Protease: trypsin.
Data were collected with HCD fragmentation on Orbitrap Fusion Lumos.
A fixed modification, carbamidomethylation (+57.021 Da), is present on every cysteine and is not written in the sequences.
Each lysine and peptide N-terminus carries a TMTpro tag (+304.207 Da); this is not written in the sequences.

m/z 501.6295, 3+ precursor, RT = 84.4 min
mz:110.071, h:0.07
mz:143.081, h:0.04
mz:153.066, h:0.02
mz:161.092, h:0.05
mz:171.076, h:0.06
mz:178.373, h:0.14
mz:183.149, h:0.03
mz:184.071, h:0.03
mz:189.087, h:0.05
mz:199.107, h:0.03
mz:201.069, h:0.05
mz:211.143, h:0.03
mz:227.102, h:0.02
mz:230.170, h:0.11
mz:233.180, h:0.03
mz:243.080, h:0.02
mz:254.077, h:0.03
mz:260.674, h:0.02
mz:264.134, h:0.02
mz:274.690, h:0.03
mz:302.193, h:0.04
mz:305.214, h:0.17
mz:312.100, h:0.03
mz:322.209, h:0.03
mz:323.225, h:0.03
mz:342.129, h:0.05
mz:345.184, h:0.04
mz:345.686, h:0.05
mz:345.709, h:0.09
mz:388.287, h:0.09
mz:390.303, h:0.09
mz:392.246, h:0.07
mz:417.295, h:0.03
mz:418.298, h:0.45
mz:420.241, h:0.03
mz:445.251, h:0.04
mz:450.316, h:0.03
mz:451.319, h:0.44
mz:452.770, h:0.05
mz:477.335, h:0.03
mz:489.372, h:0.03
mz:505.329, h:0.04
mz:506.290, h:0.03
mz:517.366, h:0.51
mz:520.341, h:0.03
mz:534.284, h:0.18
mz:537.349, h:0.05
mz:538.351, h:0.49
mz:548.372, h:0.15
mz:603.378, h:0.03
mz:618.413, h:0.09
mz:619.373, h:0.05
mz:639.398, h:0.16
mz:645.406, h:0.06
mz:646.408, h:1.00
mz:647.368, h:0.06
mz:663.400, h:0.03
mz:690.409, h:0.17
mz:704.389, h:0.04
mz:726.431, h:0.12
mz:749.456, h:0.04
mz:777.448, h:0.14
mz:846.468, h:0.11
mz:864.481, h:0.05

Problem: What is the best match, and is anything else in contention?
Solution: IVEMSTSK
Confidence: 0.99

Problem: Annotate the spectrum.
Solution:
| m/z | ion |
|---|---|
| 161.09 | internal-ST-CO |
| 171.08 | internal-ST-H2O |
| 189.09 | internal-ST |
| 260.67 | y2-H2O²⁺ |
| 305.21 | tag ion |
| 390.30 | a1 |
| 418.30 | b1 |
| 451.32 | y1 |
| 489.37 | a2 |
| 517.37 | b2 |
| 520.34 | y2-H2O |
| 534.28 | y7-H2O²⁺ |
| 538.35 | y2 |
| 618.41 | a3 |
| 639.40 | y3 |
| 646.41 | b3 |
| 726.43 | y4 |
| 749.46 | a4 |
| 777.45 | b4 |
| 846.47 | b5-H2O |
| 864.48 | b5 |

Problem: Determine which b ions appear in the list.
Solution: b1, b2, b3, b4 and b5.